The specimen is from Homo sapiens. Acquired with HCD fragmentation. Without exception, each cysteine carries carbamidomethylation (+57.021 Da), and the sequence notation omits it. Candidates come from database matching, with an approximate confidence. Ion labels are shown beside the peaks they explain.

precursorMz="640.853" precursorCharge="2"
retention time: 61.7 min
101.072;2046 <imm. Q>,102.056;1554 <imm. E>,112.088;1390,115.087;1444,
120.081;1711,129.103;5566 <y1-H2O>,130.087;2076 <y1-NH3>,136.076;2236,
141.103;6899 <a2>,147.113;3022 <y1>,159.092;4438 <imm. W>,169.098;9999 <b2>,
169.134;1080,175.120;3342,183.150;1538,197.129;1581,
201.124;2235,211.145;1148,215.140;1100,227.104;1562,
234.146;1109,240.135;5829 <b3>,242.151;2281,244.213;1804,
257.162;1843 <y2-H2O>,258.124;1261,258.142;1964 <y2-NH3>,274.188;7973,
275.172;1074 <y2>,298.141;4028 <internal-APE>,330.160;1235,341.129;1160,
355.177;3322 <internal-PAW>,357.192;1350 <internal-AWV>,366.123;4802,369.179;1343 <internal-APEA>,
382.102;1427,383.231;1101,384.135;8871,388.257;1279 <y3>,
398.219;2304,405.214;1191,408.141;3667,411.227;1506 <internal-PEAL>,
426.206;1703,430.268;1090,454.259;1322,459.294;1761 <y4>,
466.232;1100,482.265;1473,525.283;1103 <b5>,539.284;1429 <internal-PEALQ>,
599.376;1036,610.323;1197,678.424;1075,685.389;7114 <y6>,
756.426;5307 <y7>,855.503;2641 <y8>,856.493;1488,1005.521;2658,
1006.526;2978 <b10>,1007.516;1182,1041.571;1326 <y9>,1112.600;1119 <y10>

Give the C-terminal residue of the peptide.
The residue is lysine (K).

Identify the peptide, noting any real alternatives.
  APAWVAPEALQK (99%)

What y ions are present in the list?
y1, y2, y3, y4, y6, y7, y8, y9 and y10.